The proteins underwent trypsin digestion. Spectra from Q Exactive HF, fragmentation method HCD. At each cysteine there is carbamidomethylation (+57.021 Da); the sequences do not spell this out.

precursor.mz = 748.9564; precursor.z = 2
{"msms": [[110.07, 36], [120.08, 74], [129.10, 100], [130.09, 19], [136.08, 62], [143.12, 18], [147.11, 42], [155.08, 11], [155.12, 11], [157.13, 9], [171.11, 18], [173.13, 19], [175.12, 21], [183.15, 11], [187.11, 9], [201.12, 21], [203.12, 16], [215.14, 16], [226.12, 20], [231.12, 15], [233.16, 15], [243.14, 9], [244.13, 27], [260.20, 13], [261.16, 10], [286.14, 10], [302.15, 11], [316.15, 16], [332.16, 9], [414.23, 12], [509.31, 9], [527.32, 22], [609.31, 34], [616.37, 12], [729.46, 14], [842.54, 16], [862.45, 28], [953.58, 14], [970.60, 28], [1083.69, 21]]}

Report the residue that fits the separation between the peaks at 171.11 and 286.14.
Between the peaks lies a gap of 115.03, matching aspartate (D), for which the residue mass is 115.03.

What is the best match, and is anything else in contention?
VADKIQLIENLLK 99%

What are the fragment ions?
147.11,y1
260.20,y2
616.37,y5
729.46,y6
842.54,y7
970.60,y8
1083.69,y9
171.11,b2
286.14,b3
414.23,b4
527.32,b5
129.10,y1-H2O
130.09,y1-NH3
953.58,y8-NH3
509.31,b5-H2O
143.12,a2

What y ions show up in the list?
y1, y2, y5, y6, y7, y8 and y9.

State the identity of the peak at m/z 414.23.
The signal at m/z 414.23 corresponds to b4, namely the first 4 residues (VADK), charge 1+.

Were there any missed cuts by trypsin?
Number missed: 1, directly after K4.